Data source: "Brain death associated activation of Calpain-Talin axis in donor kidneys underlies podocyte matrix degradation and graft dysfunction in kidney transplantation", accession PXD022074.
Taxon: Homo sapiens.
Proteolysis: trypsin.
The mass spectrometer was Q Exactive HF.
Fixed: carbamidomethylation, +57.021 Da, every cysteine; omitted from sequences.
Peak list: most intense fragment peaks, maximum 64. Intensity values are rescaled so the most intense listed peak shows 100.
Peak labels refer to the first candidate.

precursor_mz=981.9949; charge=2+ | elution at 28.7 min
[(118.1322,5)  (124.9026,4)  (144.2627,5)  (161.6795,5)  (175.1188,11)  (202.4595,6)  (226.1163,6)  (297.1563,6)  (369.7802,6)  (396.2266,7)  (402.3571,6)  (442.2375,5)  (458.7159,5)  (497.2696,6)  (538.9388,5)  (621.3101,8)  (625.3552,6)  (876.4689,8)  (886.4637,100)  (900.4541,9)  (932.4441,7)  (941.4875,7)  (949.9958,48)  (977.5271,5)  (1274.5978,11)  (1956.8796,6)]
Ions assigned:
175.1188,y1 +R
621.3101,y5
876.4689,y8 +AAI
932.4441,y17²⁺
396.2266,b4
497.2696,b5 +T
625.3552,b6 +K
900.4541,y17-CH4SO²⁺
Potential peptides: {"VPQATKAEM[+15.9949]DAAIASCKR": "strong"}
Mods: oxidation on M9
Molecular formula: C80H139N25O28S2
Precursor mass error: +4.6 ppm
Intensity explained: 20%
Residues whose order the peaks leave open: P2-A4, A7-D10, A11-I13, A14-K17